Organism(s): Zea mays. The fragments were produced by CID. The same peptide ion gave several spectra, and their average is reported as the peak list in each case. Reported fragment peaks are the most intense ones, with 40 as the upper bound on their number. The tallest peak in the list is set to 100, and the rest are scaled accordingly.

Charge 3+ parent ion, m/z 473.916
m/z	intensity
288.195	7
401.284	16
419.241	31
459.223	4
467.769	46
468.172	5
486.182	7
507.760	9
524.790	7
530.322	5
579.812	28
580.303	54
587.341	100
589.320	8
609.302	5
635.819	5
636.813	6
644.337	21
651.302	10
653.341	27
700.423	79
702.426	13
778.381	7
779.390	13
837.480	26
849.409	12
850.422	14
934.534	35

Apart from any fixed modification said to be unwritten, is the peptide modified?
No, none.

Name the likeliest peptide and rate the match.
GGEQNPHLGELLR (99%)

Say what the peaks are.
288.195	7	y2
401.284	16	y3
419.241	31	y7++
459.223	4	unassigned
467.769	46	y8++
468.172	5	b5-H2O
486.182	7	b5
507.760	9	unassigned
524.790	7	y9++
530.322	5	y4
579.812	28	y10-H2O++
580.303	54	y10-NH3++
587.341	100	y5
589.320	8	unassigned
609.302	5	unassigned
635.819	5	unassigned
636.813	6	unassigned
644.337	21	y11-H2O++
651.302	10	unassigned
653.341	27	y11++
700.423	79	y6
702.426	13	unassigned
778.381	7	unassigned
779.390	13	unassigned
837.480	26	y7
849.409	12	unassigned
850.422	14	unassigned
934.534	35	y8